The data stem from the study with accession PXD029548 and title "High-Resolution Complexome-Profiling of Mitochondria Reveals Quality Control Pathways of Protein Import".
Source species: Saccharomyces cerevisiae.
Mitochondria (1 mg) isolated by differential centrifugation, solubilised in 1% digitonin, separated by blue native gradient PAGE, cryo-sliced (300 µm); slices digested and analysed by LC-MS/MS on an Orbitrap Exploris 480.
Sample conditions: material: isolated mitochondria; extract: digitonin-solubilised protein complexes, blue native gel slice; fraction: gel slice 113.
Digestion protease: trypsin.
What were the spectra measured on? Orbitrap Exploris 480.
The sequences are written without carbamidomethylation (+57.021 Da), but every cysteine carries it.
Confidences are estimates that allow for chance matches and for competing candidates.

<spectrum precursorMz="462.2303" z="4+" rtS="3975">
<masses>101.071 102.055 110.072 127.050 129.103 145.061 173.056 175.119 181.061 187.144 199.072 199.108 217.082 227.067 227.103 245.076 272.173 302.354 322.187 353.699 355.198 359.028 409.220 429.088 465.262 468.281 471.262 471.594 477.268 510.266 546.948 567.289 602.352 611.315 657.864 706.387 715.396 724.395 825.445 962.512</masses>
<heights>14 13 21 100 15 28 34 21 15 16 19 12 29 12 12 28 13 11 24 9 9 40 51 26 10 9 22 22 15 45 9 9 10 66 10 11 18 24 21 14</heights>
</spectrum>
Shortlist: {"GDEDPEKLHTLTTSFR": "confident, 99%"}
Elemental formula: C79H124N22O29
Mass error: +0.9 ppm
Matched intensity: 62%
Bond coverage: 11 of 15
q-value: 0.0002
From protein: Dolichyl-phosphate-mannose--protein mannosyltransferase 2 (PMT2, P31382)
Protein positions: 467-482
Organism: Saccharomyces cerevisiae
Order not fixed by the main ion series: G1-D2, E3-D4, P5-E6, K7-L8
Peak assignments: E immonium (102.055) | H immonium (110.072) | a2 (145.061) | b2 (173.056) | y1 (175.119) | int PE-CO (199.108) | int DE-CO (217.082) | int DE-H2O (227.067) | int PE (227.103) | int DE (245.076) | y2 (322.187) | y6-H2O^2+ (353.699) | int PEK (355.198) | y3 (409.220) | int PEKL (468.281) | y12^3+ (477.268) | y4 (510.266) | y10^2+ (602.352) | y5 (611.315) | y11-H2O^2+ (657.864) | y6-H2O (706.387) | y12^2+ (715.396) | y6 (724.395) | y7 (825.445) | y8 (962.512)